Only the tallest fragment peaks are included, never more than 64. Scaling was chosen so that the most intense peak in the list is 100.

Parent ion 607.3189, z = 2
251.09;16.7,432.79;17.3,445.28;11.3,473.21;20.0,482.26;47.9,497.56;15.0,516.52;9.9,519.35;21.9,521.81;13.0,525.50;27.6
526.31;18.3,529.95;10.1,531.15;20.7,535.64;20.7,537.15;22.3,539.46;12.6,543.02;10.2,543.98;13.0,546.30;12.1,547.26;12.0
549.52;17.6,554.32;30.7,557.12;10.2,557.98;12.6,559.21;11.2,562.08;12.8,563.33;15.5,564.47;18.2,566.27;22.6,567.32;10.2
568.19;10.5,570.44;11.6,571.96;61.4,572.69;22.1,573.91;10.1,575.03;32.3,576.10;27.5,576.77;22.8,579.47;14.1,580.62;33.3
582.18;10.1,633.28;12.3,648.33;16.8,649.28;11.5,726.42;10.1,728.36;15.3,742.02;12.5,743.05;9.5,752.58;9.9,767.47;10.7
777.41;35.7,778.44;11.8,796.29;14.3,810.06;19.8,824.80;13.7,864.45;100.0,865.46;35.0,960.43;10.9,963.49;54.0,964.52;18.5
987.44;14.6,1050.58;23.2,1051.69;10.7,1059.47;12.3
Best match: YSVSEEEVK(+8)K(+8)
Posterior probability: 99%
Modified residues: a heavy SILAC label on K9 and a heavy SILAC label on K10; Chemical formula: C40[13C]12H84N8[15N]4O20; Theoretical neutral mass: 1212.6209 Da; Precursor error: +1.9 ppm; Share of listed intensity explained: 36%; Protein's organism: Homo sapiens; Residues the ladder does not order: E7-K9
What each peak is:
864.45 y_7
963.49 y_8
482.26 y_8^2+
777.41 y_6
865.46 y_7 iso1
1050.58 y_9
566.27 b_5
519.35 y_4
964.52 y_8 iso1
432.79 y_7^2+
648.33 y_5
251.09 b_2
1059.47 b_9
778.44 y_6 iso1
1051.69 y_9 iso1
567.32 b_5 iso1

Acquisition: The sample was prepared from Homo sapiens. Sample details: strain: RPE-1; material: cell lysate; extract: GFP nanotrap immunoprecipitation; silac channels: GFP (light), GFP-SNX3 (medium), GFP-SNX12 (heavy). Proteins were digested with trypsin. Acquisition details: instrument LTQ Orbitrap Velos, fragmentation CID. Fragments were measured at unit resolution, so match them within 0.5 m/z.